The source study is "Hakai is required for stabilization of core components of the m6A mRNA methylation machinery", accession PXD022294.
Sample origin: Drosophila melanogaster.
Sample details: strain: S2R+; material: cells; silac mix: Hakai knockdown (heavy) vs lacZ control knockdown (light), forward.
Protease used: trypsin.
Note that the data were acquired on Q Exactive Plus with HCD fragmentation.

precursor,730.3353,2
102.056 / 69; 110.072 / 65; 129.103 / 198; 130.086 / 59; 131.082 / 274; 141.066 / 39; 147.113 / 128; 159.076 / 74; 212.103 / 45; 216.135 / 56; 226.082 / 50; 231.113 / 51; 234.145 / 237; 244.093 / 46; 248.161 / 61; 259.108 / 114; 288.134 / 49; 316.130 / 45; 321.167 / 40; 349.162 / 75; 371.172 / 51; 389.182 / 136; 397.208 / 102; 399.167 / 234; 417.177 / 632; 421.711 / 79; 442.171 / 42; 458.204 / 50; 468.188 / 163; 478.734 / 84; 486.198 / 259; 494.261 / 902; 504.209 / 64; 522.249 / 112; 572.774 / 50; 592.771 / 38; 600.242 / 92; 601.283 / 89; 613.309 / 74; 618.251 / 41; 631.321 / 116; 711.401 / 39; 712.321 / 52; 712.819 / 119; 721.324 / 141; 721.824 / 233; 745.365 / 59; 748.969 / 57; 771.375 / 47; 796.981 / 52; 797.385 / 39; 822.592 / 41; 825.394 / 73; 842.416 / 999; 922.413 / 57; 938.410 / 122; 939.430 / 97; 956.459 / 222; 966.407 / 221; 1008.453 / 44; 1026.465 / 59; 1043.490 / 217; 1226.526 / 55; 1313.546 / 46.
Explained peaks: 147.113: y1, 234.145: y2, 397.208: y3, 494.261: y4, 631.321: y5, 745.365: y6, 842.416: y7, 421.711: y7++, 956.459: y8, 478.734: y8++, 1043.490: y9, 522.249: y9++, 572.774: y10++, 601.283: y11++, 259.108: b2, 316.130: b3, 417.177: b4, 504.209: b5, 618.251: b6, 966.407: b9, 1226.526: b11, 1313.546: b12, 129.103: y1-H2O, 130.086: y1-NH3, 216.135: y2-H2O, 613.309: y5-H2O, 825.394: y7-NH3, 939.430: y8-NH3, 1026.465: y9-NH3, 592.771: y11-NH3++, 399.167: b4-H2O, 486.198: b5-H2O, 600.242: b6-H2O, 231.113: a2, 288.134: a3, 389.182: a4, 938.410: a9, 721.324: precursor-H2O++, 721.824: precursor-NH3++, 131.082: GT-CO internal, 141.066: GT-H2O internal, 159.076: GT internal, 212.103: NP internal, 349.162: PNH internal, 110.072: imm. H
Likeliest peptide: (-17.03)-QFGTSNPNHPYSK
Reliability: confident
Mods: cyclisation to pyroglutamate on the N-terminus
Elemental formula: C65H90N18O21
Calculated mass: 1458.6528 Da
Precursor error: +2.2 ppm
Backbone bonds with an ion: 11 of 12
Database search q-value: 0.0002
Measured neutral mass: 1458.656 Da